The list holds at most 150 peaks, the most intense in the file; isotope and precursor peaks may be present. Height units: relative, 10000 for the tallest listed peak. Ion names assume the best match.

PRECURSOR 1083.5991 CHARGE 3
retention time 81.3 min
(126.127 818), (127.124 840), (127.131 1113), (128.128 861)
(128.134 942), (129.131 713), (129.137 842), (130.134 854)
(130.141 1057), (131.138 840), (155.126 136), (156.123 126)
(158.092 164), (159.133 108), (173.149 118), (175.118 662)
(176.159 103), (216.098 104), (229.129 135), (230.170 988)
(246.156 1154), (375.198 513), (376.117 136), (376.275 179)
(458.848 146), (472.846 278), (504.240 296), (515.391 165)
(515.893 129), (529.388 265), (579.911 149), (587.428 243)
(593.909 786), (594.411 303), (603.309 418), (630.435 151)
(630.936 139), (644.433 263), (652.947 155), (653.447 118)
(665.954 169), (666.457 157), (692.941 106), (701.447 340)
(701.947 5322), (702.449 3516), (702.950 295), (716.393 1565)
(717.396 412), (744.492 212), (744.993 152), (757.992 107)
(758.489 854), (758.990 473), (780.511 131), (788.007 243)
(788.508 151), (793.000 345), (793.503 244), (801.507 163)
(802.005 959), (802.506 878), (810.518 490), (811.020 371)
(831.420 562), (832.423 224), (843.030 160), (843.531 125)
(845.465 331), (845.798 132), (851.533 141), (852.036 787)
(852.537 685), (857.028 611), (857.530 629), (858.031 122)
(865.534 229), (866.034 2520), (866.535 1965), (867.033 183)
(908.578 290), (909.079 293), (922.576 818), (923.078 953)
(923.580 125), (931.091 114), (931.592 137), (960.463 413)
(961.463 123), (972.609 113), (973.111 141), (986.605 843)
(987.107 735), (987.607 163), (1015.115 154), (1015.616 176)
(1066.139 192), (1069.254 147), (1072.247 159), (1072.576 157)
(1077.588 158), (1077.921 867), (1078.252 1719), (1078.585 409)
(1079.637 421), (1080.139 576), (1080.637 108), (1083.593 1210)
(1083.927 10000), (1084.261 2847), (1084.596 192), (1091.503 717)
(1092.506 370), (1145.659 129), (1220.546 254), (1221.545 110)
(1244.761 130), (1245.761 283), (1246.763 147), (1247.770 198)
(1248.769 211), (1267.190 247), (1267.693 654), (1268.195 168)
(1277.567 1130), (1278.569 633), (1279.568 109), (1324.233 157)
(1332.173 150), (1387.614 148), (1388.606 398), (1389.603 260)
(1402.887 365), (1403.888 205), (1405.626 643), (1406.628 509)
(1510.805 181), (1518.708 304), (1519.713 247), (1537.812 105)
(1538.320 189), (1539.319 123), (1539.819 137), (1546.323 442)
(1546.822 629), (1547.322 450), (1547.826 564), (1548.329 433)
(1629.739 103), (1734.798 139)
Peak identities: 175.118 y1 +R | 246.156 y2 +A | 375.198 y3 +E | 504.240 y4 +Q[Deamidated] | 603.309 y5 +V | 716.393 y6 +I | 831.420 y7 +D | 960.463 y8 +E | 1091.503 y9 +M | 1220.546 y10 +E | 1277.567 y11 +G | 1405.626 y12 +Q | 1518.708 y13 +I | 587.428 b1 +[TMT6plex]-K[TMT6plex] | 472.846 b2(2+) +K[TMT6plex] | 529.388 b3(2+) +L | 593.909 b4(2+) +E | 644.433 b5(2+) +T | 1402.887 b6 +D | 701.947 b6(2+) | 758.489 b7(2+) +I | 802.005 b8(2+) +S | 866.034 b9(2+) +Q | 922.576 b10(2+) +I | 986.605 b11(2+) +Q | 1015.115 b12(2+) +G | 1079.637 b13(2+) +E | 1267.190 b16(2+) +MED | 158.092 y1-NH3 | 229.129 y2-NH3 | 1387.614 y12-H2O | 1388.606 y12-NH3 | 1629.739 y14-NH3 | 692.941 b6-H2O(2+) | 793.000 b8-H2O(2+) | 857.028 b9-H2O(2+) | 1077.588 prec-H2O(3+) | 1077.921 prec-NH3(3+) | 1083.593 prec(3+) | 216.098 SQ internal | 376.117 MED internal | 230.170 cleaved tag | 126.127 tag reporter | 127.124 tag reporter | 127.131 tag reporter | 128.128 tag reporter | 128.134 tag reporter | 129.131 tag reporter | 129.137 tag reporter | 130.134 tag reporter | 130.141 tag reporter | 131.138 tag reporter | 594.411 b4(2+) iso1 | 702.449 b6(2+) iso1 | 702.950 b6(2+) iso2 | 717.396 y6 iso1 | 758.990 b7(2+) iso1 | 793.503 b8-H2O(2+) iso1 | 802.506 b8(2+) iso1 | 832.423 y7 iso1 | 857.530 b9-H2O(2+) iso1 | 858.031 b9-H2O(2+) iso2 | 866.535 b9(2+) iso1 | 867.033 b9(2+) iso2 | 923.078 b10(2+) iso1 | 923.580 b10(2+) iso2 | 961.463 y8 iso1 | 987.107 b11(2+) iso1 | 987.607 b11(2+) iso2 | 1015.616 b12(2+) iso1 | 1078.252 prec-NH3(3+) iso1 | 1078.585 prec-NH3(3+) iso2 | 1080.139 b13(2+) iso1 | 1080.637 b13(2+) iso2 | 1092.506 y9 iso1 | 1221.545 y10 iso1 | 1267.693 b16(2+) iso1 | 1268.195 b16(2+) iso2 | 1278.569 y11 iso1 | 1279.568 y11 iso2 | 1389.603 y12-NH3 iso1 | 1403.888 b6 iso1 | 1406.628 y12 iso1 | 1519.713 y13 iso1
Best match: [TMT6plex]-K[TMT6plex]K[TMT6plex]LETDISQIQGEMEDIVQ[Deamidated]EAR
Chance of being right: 99%
Alternative assignments: none close
Mods: a TMT 6/10/11-plex tag on the N-terminus, a TMT 6/10/11-plex tag on K1, a TMT 6/10/11-plex tag on K2 and deamidation on Q19 | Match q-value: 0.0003 | Order not shown by the fragments: none

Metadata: Origin (species): Mus musculus. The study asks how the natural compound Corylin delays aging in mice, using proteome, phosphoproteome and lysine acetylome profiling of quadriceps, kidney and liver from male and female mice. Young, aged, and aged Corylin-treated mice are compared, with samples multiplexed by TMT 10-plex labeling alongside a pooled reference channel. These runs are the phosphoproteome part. Conditions of this sample: strain: C57BL/6J; material: quadriceps muscle; extract: TiO2 phosphopeptide enrichment (acetyl-lysine flow-through); sex: male; mixed groups: young, aged, aged + Corylin, pooled reference. The digestion used trypsin. Instrument | Orbitrap Fusion Lumos.